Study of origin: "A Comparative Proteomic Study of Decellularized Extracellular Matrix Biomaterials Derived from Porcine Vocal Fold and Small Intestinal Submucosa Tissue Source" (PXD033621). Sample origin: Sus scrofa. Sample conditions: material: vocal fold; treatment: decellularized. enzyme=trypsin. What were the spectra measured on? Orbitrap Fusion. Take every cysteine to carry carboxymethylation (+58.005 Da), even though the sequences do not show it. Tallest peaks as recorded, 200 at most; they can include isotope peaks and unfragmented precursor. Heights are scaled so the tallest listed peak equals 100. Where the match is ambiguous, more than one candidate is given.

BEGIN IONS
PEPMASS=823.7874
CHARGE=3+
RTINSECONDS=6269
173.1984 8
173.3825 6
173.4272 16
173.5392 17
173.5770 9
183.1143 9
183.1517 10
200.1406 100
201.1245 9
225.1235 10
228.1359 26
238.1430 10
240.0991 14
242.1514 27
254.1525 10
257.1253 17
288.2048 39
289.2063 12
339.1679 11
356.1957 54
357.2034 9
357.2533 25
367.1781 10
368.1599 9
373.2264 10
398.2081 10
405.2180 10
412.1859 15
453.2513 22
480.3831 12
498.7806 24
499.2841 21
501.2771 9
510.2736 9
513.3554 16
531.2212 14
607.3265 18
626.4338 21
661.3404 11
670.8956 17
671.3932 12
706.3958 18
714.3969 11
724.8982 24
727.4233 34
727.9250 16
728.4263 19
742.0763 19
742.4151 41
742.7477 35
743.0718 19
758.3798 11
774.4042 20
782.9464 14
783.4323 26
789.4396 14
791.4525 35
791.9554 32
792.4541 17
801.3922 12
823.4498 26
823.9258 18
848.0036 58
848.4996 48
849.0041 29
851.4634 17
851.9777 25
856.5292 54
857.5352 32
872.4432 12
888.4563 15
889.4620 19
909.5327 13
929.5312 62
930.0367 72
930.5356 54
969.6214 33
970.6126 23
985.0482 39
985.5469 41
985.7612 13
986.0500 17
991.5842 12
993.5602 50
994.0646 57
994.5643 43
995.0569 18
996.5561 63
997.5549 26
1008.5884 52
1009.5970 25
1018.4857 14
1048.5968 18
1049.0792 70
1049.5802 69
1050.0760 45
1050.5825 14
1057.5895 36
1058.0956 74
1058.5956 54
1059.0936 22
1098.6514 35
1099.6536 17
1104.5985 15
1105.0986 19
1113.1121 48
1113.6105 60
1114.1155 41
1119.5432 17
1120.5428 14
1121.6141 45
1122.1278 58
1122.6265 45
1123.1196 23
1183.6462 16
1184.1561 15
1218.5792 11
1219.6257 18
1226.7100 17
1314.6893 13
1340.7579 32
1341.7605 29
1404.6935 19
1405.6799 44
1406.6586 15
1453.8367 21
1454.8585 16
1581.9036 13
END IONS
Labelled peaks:
- 200.1406: a(2)
- 1058.0956: y(17)(2+) 13C
- 930.0367: y(15)(2+) 13C
- 1049.0792: y(17)-17(2+)
- 1049.5802: y(17)-17(2+) 13C
- 929.5312: y(15)(2+)
- 1113.6105: y(18)-17(2+) 13C
- 848.0036: y(14)(2+)
- 994.0646: y(16)(2+) 13C
- 356.1957: b(3)
- 856.5292: y(7)
- 930.5356: y(15)(2+) 13C2
- 1058.5956: y(17)(2+) 13C2
- 993.5602: y(16)(2+)
- 1113.1121: y(18)-17(2+)
- 848.4996: y(14)(2+) 13C
- 1121.6141: y(18)(2+)
- 1050.0760: y(17)-17(2+) 13C2
- 994.5643: y(16)(2+) 13C2
- 985.5469: y(16)-17(2+) 13C
- 1114.1155: y(18)-17(2+) 13C2
- 985.0482: y(16)-17(2+)
- 1057.5895: y(17)(2+)
- 1098.6514: y(9)
- 791.4525: y(13)(2+)
- 727.4233: y(12)(2+)
- 969.6214: y(8)
- 1340.7579: y(11)
- 857.5352: y(7) 13C
- 791.9554: y(13)(2+) 13C
- 849.0041: y(14)(2+) 13C2
- 1341.7605: y(11) 13C
- 242.1514: internal LQ
- 228.1359: b(2)
- 357.2533: y(3)
- 1059.0936: y(17)(2+) 13C3
- 626.4338: y(5)
- 1453.8367: y(12)
- 728.4263: y(12)(2+) 13C2
- 1048.5968: y(17)-18(2+)
- 1226.7100: y(10)
- 257.1253: internal QQ
- 1099.6536: y(9) 13C
- 986.0500: y(16)-17(2+) 13C2
- 670.8956: y(11)(2+)
- 792.4541: y(13)(2+) 13C2
- 513.3554: y(4)
- 727.9250: y(12)(2+) 13C
- 888.4563: b(7)
- 1050.5825: y(17)-17(2+) 13C3
- 782.9464: y(13)-17(2+)
- 1581.9036: y(13)
- 671.3932: y(11)(2+) 13C
- 339.1679: b(3)-17
- 405.2180: internal QYL
Best candidate: NLQQQYLQINQEITELRPLK
Est. probability: 99%
Elemental formula: C109H181N31O34
Monoisotopic mass: 2468.3387 Da
Backbone bonds with an ion: 15 of 19
Precursor neutral mass: 2468.340 Da